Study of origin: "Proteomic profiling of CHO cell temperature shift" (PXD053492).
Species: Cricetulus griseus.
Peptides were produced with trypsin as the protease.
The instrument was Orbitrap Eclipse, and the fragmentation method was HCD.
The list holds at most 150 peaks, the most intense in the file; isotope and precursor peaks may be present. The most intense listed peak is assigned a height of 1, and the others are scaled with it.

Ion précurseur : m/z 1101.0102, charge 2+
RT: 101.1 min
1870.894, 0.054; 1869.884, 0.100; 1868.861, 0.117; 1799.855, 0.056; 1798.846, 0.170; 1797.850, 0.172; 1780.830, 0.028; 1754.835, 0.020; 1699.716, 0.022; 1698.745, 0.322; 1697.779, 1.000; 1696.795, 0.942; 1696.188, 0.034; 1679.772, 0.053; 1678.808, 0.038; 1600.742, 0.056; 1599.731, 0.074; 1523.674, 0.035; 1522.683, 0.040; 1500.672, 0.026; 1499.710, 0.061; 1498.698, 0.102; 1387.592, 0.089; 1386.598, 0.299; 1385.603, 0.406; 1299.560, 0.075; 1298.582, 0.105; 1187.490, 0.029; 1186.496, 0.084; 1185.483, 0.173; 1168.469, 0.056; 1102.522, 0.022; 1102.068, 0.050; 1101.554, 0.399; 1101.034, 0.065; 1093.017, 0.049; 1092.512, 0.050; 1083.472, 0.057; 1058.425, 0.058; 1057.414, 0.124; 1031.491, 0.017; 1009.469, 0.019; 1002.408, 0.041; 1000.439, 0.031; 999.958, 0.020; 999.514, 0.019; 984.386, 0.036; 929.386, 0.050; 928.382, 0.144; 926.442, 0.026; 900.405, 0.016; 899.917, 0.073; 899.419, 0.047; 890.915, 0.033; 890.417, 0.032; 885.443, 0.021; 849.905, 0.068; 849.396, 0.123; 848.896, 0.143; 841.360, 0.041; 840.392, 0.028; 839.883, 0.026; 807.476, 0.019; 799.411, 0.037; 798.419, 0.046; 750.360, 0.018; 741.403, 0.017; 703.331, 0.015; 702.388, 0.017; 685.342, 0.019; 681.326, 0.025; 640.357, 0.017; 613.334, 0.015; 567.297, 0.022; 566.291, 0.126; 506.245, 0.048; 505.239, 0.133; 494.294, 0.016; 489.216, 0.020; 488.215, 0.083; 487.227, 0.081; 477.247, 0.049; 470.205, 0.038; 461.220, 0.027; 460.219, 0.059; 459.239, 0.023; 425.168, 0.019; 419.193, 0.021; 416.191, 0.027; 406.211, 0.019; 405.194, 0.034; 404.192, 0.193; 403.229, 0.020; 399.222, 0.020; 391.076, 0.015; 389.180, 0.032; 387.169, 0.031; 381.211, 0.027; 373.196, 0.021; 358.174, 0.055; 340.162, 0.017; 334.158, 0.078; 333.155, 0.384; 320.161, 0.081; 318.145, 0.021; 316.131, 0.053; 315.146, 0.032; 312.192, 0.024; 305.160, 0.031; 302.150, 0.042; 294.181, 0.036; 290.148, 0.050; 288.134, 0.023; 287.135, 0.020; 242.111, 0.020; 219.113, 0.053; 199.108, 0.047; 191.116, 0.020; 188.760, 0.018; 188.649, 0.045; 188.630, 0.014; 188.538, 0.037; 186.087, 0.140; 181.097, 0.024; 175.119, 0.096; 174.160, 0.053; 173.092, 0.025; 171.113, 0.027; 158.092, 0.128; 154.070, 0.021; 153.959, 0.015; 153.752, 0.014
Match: NAFATPTISLQESC[Carbamidomethyl]DYLDR 0.99
Elemental formula: C94H145N25O34S; Theoretical neutral mass: 2200.0106 Da; Precursor error: -2.2 ppm; Share of listed intensity explained: 66%; Bond coverage: 17 of 18; Organism: Cricetulus griseus; Neutral mass: 2200.006 Da
Assigned peaks: {"158.092": "a2", "171.113": "internal-TP-28", "173.092": "internal-AT", "175.119": "y1", "181.097": "internal-TP-18", "186.087": "b2", "191.116": "internal-AF-28", "199.108": "internal-TP", "219.113": "internal-AF", "290.148": "y2", "294.181": "internal-PTI-18", "302.150": "internal-FAT-18", "305.160": "a3", "312.192": "internal-PTI", "315.146": "b3-18", "316.131": "b3-17", "320.161": "internal-FAT", "333.155": "b3", "334.158": "b3 M+1", "387.169": "b4-17", "399.222": "internal-PTIS", "403.229": "y3", "404.192": "b4", "405.194": "b4 M+1", "477.247": "a5", "487.227": "b5-18", "488.215": "b5-17", "489.216": "b5-17 M+1", "505.239": "b5", "506.245": "b5 M+1", "566.291": "y4", "567.297": "y4 M+1", "681.326": "y5", "703.331": "b7", "798.419": "b8-18", "839.883": "y14-18(2+)", "840.392": "y14-18(2+) M+1", "841.360": "y6", "848.896": "y14(2+)", "849.396": "y14(2+) M+1", "849.905": "y14(2+) M+2", "885.443": "b9-18", "890.417": "y15-18(2+)", "890.915": "y15-18(2+) M+1", "899.419": "y15(2+)", "899.917": "y15(2+) M+1", "928.382": "y7", "929.386": "y7 M+1", "999.514": "b10-17", "999.958": "y17-17(2+)", "1057.414": "y8", "1058.425": "y8 M+1", "1092.512": "prec-17(2+)", "1093.017": "prec-17(2+) M+1", "1168.469": "y9-17", "1185.483": "y9", "1186.496": "y9 M+1", "1187.490": "y9 M+2", "1298.582": "y10", "1385.603": "y11", "1386.598": "y11 M+1", "1387.592": "y11 M+2", "1498.698": "y12", "1499.710": "y12 M+1", "1599.731": "y13", "1600.742": "y13 M+1", "1679.772": "y14-17", "1696.795": "y14", "1780.830": "y15-17", "1797.850": "y15", "1798.846": "y15 M+1", "1799.855": "y15 M+2", "1868.861": "y16"}